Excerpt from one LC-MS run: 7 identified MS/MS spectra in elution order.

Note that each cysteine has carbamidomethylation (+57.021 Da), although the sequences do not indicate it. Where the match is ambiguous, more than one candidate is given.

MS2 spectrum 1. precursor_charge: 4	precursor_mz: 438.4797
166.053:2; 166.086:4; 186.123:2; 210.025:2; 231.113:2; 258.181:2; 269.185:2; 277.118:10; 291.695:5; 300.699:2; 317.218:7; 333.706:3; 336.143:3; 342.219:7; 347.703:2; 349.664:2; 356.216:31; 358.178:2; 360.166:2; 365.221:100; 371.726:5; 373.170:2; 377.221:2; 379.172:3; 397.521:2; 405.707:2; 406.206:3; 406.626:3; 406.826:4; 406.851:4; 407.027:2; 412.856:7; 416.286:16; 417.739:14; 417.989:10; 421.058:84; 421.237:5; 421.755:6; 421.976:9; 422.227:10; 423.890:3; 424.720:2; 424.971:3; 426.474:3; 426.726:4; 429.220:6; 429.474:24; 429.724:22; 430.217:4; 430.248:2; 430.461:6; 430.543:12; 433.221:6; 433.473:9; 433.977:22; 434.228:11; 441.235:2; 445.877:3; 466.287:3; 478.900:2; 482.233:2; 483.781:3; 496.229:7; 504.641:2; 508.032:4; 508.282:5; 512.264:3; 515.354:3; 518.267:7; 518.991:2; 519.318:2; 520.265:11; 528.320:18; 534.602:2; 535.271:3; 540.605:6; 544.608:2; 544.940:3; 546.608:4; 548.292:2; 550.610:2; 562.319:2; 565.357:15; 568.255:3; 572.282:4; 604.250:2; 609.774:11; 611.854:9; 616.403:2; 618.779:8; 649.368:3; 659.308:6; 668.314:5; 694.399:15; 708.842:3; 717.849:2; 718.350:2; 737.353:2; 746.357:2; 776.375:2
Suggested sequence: RMSGGDHLHSGTVVGKL
Posterior probability: 99%
Chemical formula: C73H123N25O23S
Calculated monoisotopic mass: 1749.8944 Da
Error: -2.7 ppm
Annotation: y5 2+ = 258.181; y3 = 317.218; b10 3+ = 360.166; y8-H2O 2+ = 371.726; b11 3+ = 379.172; b12 3+ = 412.856; y4 = 416.286; precursor-H2O 4+ = 433.977; precursor-NH3 4+ = 434.228; b13 3+ = 445.877; b14 3+ = 478.900; b9 2+ = 496.229; y5 = 515.354; b16 3+ = 540.605; b11 2+ = 568.255; b6 = 604.250; b12-H2O 2+ = 609.774; y6 = 616.403; b12 2+ = 618.779; b13-H2O 2+ = 659.308; b13 2+ = 668.314; b14-H2O 2+ = 708.842; b14 2+ = 717.849; b14 2+ M+1 = 718.350; b15-H2O 2+ = 737.353; b15 2+ = 746.357

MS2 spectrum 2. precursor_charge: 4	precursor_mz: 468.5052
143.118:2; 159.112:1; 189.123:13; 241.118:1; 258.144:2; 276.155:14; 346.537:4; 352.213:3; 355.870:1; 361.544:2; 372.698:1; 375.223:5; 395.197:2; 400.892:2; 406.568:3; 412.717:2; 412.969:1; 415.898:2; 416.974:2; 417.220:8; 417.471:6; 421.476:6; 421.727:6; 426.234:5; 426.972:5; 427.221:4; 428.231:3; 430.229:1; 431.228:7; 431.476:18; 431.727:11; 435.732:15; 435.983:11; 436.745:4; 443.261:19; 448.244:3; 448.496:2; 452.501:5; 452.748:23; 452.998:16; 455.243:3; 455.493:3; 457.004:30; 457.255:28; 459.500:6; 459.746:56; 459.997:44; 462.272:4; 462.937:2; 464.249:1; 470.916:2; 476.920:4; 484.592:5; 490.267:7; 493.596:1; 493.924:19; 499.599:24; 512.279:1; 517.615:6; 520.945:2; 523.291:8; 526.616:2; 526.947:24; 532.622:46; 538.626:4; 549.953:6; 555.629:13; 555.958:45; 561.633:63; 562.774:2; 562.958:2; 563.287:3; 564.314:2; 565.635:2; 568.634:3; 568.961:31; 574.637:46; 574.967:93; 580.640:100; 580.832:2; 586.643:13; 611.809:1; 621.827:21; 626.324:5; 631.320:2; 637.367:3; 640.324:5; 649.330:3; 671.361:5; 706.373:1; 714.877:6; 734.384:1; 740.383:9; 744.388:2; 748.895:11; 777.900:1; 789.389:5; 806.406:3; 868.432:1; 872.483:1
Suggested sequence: KEGKSVDKPIYNHVSGL
Posterior probability: 99%
Chemical formula: C83H135N23O26
Calculated monoisotopic mass: 1869.9949 Da
Error: -1.7 ppm
Annotation: y2 = 189.123; b2-NH3 = 241.118; b2 = 258.144; y3 = 276.155; b10 3+ = 361.544; b7 2+ = 372.698; y4 = 375.223; y7 2+ = 395.197; b11 3+ = 415.898; b4-NH3 = 426.234; b8-NH3 2+ = 428.231; KSVD internal = 430.229; b8 2+ = 436.745; b4 = 443.261; precursor-NH3 4+ = 464.249; y13 3+ = 476.920; b13 3+ = 499.599; y5 = 512.279; b14 3+ = 532.622; y15 3+ = 538.626; b15 3+ = 561.633; y10 2+ = 564.314; b16 3+ = 580.640; y11 2+ = 621.827; y6 = 626.324; y12 2+ = 671.361; y13 2+ = 714.877; b13-NH3 2+ = 740.383; b7 = 744.388; b13 2+ = 748.895; y7 = 789.389; b8 = 872.483

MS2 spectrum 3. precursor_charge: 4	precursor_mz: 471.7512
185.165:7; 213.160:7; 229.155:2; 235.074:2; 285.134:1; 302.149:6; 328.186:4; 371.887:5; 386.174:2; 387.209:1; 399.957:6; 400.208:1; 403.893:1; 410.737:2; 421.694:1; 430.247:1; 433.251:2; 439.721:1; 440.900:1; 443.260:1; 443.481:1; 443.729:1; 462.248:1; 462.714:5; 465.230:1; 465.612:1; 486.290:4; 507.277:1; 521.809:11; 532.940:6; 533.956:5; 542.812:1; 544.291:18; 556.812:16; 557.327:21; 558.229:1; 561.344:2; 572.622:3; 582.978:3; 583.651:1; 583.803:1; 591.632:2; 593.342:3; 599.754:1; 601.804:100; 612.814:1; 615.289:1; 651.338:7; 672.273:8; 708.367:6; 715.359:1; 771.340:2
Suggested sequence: HFSADNVAAGKEAARRAL
Posterior probability: 90%
Chemical formula: C80H130N28O25
Calculated monoisotopic mass: 1882.9762 Da
Error: -0.3 ppm
Annotation: b2 = 285.134; y11 3+ = 371.887; b7 2+ = 386.174; b8 2+ = 421.694; y9 2+ = 486.290; y10 2+ = 521.809; y16 3+ = 533.956; y11 2+ = 557.327; b5 = 558.229; y17 3+ = 582.978; b6 = 672.273; b7 = 771.340

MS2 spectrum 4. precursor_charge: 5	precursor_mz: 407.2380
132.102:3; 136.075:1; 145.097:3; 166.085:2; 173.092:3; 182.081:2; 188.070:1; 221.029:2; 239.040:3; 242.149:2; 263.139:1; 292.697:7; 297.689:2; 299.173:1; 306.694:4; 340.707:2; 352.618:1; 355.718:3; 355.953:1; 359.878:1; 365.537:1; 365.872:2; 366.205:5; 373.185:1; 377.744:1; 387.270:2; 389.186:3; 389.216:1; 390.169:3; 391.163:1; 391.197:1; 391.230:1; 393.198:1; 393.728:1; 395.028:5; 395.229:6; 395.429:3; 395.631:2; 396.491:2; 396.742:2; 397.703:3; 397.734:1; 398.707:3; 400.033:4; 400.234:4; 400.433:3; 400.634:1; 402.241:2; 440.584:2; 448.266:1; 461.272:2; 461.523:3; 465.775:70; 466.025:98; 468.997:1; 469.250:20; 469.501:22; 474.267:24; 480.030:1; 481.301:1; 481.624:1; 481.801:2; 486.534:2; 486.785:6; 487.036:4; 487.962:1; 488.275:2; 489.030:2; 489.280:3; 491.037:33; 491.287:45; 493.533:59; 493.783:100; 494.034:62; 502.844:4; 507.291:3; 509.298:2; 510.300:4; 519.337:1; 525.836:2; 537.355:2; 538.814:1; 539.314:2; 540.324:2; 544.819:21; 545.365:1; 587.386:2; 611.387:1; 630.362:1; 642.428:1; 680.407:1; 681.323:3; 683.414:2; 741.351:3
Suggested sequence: ATARLVTDKDLQLIRRY
Posterior probability: 90%
Chemical formula: C89H154N28O26
Calculated monoisotopic mass: 2031.1589 Da
Error: -2.6 ppm
Annotation: immonium Y = 136.075; a2 = 145.097; b2 = 173.092; y1 = 182.081; b6-H2O 2+ = 297.689; b6 2+ = 306.694; b4 = 400.234; y9 3+ = 402.241; y10 3+ = 440.584; y11 3+ = 474.267; y7 2+ = 481.301; y12 3+ = 507.291; y8 2+ = 538.814; y8 2+ M+1 = 539.314

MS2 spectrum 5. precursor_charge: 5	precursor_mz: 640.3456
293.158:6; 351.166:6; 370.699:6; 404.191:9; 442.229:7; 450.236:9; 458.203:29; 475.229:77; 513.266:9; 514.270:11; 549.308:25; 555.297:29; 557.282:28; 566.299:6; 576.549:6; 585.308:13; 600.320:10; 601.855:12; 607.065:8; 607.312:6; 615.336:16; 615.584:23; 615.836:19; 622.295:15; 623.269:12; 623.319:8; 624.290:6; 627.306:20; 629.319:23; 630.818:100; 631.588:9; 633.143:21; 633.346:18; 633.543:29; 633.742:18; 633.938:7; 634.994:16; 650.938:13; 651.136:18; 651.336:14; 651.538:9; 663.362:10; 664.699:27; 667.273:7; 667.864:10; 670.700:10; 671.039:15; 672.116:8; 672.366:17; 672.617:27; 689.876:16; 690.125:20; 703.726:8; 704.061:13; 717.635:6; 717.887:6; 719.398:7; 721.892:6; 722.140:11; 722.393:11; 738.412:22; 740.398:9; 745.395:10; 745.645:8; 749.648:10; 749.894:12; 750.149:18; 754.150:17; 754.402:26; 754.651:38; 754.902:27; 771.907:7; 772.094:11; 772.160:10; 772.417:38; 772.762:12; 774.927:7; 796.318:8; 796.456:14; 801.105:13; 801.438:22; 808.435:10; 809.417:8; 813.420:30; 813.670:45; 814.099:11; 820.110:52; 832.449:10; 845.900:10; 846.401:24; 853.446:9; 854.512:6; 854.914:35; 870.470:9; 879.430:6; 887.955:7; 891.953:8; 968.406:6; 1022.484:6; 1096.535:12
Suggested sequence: IAEQAGGLGSTGQERVLDVNPEKVHQRVPL
Posterior probability: 90%
Chemical formula: C137H229N43O45
Calculated monoisotopic mass: 3196.6953 Da
Error: -1.1 ppm
Annotation: b4 = 442.229; b5 = 513.266; y10 2+ = 601.855; b7 = 627.306; y18 3+ = 719.398; y19 3+ = 738.412; b8 = 740.398; y20 3+ = 772.094; y21 3+ = 801.105; y21 3+ M+1 = 801.438; y22 3+ = 820.110; b18 2+ = 891.953

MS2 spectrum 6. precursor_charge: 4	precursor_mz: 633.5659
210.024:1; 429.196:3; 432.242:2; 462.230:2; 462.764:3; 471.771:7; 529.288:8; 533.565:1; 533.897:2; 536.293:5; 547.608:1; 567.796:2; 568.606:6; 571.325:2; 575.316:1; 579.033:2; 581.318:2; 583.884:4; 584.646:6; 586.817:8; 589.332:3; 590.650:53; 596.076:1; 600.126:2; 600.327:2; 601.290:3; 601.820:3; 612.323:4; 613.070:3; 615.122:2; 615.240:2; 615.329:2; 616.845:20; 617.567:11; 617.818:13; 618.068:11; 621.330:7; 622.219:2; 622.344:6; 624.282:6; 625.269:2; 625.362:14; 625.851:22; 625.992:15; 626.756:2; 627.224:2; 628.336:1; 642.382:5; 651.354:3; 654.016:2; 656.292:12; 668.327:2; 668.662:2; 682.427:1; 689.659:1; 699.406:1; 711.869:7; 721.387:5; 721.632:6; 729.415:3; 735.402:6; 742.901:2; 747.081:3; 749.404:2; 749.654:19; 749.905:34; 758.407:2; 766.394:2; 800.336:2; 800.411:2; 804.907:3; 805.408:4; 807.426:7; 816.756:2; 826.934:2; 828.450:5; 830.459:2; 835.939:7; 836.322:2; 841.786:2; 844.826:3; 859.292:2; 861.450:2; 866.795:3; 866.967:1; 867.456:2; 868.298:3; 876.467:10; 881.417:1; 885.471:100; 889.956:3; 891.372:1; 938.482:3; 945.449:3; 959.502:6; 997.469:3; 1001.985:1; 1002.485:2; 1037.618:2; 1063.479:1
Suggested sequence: SM(+15.99)QRHPGIWPRPEDWLPARW
Posterior probability: 90%
Chemical formula: C116H167N35O28S
Calculated monoisotopic mass: 2530.2441 Da
Error: -3.8 ppm
Annotation: y3 = 432.242; b8 2+ = 462.230; y4 = 529.288; b14 3+ = 568.606; precursor-CH4SO 4+ = 617.567; precursor-CH4SO 4+ M+1 = 617.818; precursor-CH4SO 4+ M+2 = 618.068; y15 3+ = 625.992; y5 = 642.382; b5 = 656.292; b16 3+ = 668.327; b16 3+ M+1 = 668.662; y11 2+ = 711.869; y18 3+ = 766.394; y12 2+ = 804.907; y12 2+ M+1 = 805.408; y6 = 828.450; y13 2+ = 861.450; y14 2+ = 889.956; y15 2+ = 938.482; b15 2+ = 945.449; b16 2+ = 1001.985; b16 2+ M+1 = 1002.485

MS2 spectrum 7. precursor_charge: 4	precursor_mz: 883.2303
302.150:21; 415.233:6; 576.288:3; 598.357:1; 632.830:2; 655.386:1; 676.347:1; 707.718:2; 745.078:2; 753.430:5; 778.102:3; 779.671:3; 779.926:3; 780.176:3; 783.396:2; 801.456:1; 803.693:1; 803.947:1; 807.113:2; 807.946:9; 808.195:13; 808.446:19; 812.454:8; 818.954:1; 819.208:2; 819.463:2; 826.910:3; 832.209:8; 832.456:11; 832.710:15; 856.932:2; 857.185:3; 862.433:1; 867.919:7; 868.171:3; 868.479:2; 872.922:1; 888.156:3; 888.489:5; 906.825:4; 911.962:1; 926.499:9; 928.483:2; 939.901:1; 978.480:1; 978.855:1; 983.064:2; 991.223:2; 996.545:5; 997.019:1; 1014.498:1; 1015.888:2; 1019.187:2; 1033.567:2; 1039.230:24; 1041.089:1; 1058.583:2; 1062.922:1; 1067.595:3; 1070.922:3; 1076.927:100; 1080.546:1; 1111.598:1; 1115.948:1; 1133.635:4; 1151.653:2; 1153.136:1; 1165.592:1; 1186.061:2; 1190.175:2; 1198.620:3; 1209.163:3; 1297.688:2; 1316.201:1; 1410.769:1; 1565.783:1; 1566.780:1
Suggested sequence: AADVKIVDDSHISVDGKQIKIVSSRDPLQLPW
Posterior probability: 99%
Chemical formula: C157H257N43O49
Calculated monoisotopic mass: 3528.8940 Da
Error: -0.5 ppm
Annotation: y2 = 302.150; y3 = 415.233; b11 2+ = 576.288; b6 = 598.357; b12 2+ = 632.830; b13 2+ = 676.347; b21 3+ = 745.078; y6 = 753.430; b22 3+ = 778.102; b15 2+ = 783.396; b23 3+ = 807.113; b8 = 812.454; y29 4+ = 818.954; y29 4+ M+1 = 819.208; y29 4+ M+2 = 819.463; y23 3+ = 868.479; b25 3+ = 888.156; b25 3+ M+1 = 888.489; y24 3+ = 906.825; b26 3+ = 926.499; y17 2+ = 983.064; b28 3+ = 996.545; y27 3+ = 1015.888; b29 3+ = 1039.230; y28 3+ = 1058.583; b30 3+ = 1076.927; y9 = 1111.598; y20 2+ = 1133.635; y21 2+ = 1190.175; y10 = 1198.620; y11 = 1297.688; y12 = 1410.769; b15 = 1565.783; b15 M+1 = 1566.780

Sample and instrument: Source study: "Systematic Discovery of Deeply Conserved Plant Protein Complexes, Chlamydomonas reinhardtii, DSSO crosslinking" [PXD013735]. Organism of origin: Chlamydomonas reinhardtii. Sample conditions: run type: fraction series; strain: UTEX 90; material: whole-cell native extract; treatment: DSSO crosslinking (0.5 mM, 1 hour); extract: size exclusion chromatography fraction of native extract; fraction: SEC fraction 19. Digestion: chymotrypsin. For these measurements the instrument was Orbitrap Fusion Lumos and fragmentation was done by CID.